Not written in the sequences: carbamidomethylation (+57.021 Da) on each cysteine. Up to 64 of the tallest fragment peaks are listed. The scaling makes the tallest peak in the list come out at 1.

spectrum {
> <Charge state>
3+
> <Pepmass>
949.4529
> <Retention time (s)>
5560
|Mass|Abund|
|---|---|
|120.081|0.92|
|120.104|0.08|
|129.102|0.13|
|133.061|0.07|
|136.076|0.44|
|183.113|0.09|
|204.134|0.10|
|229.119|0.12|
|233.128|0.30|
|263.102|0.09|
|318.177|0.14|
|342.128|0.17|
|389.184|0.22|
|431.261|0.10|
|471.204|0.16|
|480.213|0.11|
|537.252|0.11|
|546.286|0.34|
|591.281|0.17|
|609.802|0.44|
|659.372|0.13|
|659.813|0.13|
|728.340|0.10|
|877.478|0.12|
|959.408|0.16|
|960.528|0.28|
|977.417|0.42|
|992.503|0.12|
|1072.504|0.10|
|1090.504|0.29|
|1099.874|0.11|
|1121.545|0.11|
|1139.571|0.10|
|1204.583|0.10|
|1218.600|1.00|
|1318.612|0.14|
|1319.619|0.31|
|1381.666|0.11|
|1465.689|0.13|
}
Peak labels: 204.134 [y2], 318.177 [y3], 431.261 [y4], 546.286 [y5], 659.372 [y6], 877.478 [y8], 992.503 [y9], 1121.545 [y10], 1218.600 [y11], 609.802 [y11++], 1381.666 [y12], 591.281 [b5], 977.417 [b9], 1090.504 [b10], 1318.612 [b12], 659.813 [b12++], 1465.689 [b13], 129.102 [y1-H2O], 959.408 [b9-H2O], 480.213 [b9-H2O++], 1072.504 [b10-H2O], 229.119 [int(ID)], 263.102 [int(DF)], 342.128 [int(PED)], 120.081 [Imm-F], 136.076 [Imm-Y]
Proposed sequence: KLM[Oxidation]SDPDSSIIDFYPEDFAIDLNGK (prob. 0.99)
Modified residues: oxidation on M3
Elemental formula: C127H192N28O44S
Calculated mass: 2845.3368 Da
Error: +0.0 ppm
Cleavages seen: 14 of 24
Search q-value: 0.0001
Protein: 5'-3' exoribonuclease 2 (Xrn2, Q9DBR1)
Species: Mus musculus

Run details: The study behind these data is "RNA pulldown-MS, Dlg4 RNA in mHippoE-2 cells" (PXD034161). The biological material was derived from Mus musculus. Sample conditions: strain: mHippoE-2; material: hippocampal cell line lysate; extract: RNA pulldown, streptavidin-agarose, biotin elution. The digestion used trypsin. Spectrometer: Q Exactive HF.